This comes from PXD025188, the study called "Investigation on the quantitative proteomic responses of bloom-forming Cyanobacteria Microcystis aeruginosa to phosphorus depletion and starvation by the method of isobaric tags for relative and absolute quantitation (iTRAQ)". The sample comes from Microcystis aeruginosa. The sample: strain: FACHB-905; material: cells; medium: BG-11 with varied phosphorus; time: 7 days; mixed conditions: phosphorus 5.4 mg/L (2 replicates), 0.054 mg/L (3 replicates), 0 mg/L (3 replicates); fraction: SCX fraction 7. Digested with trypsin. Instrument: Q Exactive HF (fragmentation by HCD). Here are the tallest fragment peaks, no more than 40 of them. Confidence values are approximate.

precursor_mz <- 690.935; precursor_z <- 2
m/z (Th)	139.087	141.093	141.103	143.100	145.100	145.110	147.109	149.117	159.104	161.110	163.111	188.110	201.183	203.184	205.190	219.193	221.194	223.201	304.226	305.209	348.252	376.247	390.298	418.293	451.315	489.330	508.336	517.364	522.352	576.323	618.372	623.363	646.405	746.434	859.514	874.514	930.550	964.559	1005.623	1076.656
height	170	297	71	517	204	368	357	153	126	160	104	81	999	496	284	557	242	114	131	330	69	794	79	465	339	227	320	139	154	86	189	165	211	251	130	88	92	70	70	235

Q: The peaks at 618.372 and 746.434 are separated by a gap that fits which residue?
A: Subtraction gives 128.062, which matches the residue mass of glutamine (Q) (128.059).

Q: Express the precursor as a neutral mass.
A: By the relation M = (m/z − 1.00728) × 2, M is 1379.855 Da.

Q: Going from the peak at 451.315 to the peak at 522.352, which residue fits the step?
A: gap=71.037; residue=alanine (A); residue mass=71.037

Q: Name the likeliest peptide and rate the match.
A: [iTRAQ8plex]-AIEQLAK[iTRAQ8plex]
Reliability: 99%

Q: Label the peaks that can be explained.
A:
| m/z | ion |
|---|---|
| 451.315 | y1 |
| 522.352 | y2 |
| 1005.623 | y6 |
| 376.247 | b1 |
| 489.330 | b2 |
| 618.372 | b3 |
| 746.434 | b4 |
| 859.514 | b5 |
| 930.550 | b6 |
| 348.252 | a1 |
| 305.209 | cleaved tag |

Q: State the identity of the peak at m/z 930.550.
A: At m/z 930.550 the ion is b6, which denotes the first 6 residues (AIEQLA), charge 1+.

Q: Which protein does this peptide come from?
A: DUF1499 domain-containing protein (MAE_06610, B0JPH2), residues 88 to 94.

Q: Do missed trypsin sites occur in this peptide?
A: None present.

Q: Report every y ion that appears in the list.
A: y1, y2 and y6.